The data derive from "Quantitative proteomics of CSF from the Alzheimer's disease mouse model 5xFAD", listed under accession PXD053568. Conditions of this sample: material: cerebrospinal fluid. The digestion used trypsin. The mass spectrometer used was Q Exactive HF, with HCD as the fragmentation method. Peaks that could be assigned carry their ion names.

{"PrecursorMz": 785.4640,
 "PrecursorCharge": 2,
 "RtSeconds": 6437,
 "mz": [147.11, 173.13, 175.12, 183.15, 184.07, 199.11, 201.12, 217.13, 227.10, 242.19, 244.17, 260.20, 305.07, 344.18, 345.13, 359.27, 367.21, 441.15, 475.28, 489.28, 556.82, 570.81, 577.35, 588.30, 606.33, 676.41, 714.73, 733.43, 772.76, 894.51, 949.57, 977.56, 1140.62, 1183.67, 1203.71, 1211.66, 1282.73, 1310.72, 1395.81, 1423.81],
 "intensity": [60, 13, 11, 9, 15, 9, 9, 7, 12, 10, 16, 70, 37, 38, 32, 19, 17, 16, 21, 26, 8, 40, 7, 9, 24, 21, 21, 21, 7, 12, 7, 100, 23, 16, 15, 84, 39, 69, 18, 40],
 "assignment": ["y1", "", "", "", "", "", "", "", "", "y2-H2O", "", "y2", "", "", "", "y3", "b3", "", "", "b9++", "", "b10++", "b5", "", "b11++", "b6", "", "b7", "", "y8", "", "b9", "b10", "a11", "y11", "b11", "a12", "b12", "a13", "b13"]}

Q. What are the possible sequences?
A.
1. [Gln->pyro-Glu]-QVRPIVGPFYAVLK (secure)

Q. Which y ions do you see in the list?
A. y1, y2, y3, y8 and y11.